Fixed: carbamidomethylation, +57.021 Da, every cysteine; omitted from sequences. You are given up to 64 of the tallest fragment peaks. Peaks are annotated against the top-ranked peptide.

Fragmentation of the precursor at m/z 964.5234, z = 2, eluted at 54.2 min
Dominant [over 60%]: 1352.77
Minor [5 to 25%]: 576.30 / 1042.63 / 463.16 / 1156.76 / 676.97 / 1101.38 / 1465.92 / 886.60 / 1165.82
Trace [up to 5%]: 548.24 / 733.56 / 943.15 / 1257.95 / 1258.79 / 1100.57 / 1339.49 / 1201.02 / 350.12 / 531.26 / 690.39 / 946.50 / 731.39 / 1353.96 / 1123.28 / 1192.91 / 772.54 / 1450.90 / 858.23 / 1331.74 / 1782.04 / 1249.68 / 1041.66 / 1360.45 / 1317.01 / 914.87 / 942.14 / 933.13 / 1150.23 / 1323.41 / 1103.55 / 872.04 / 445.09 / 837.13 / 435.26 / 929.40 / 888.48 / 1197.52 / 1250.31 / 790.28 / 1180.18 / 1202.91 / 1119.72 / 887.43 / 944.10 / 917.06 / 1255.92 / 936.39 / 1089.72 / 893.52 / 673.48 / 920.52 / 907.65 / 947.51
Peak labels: 731.39 (y_7) | 1042.63 (y_10) | 1156.76 (y_11) | 1352.77 (y_13) | 676.97 (y_13^2+) | 1465.92 (y_14) | 733.56 (y_14^2+) | 350.12 (b_3) | 463.16 (b_4) | 576.30 (b_5) | 772.54 (b_7) | 886.60 (b_8) | 548.24 (a_5) | 887.43 (b_8 iso1) | 1353.96 (y_13 iso1)
Candidate: GYEIIPVNPTIDEALGVK [very high]
PTMs: none
Molecular formula: C88H142N20O28
Monoisotopic mass: 1927.0302 Da
Bonds covered: 6 of 17
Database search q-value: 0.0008
Neutral mass: 1927.032 Da
Residues whose order the peaks leave open: G1-E3, P6-V7, P9-I11, D12-K18

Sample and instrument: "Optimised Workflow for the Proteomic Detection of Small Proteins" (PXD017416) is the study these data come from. Organism of origin: Bacillus subtilis subsp. subtilis str. 168. The sample: strain: 168 trp+; material: cells (intracellular proteins); extract: Lys-C digest; method: LTQ Orbitrap Elite, CID. The fragmentation method was CID. The fragment scans are low resolution (about ±0.5 m/z).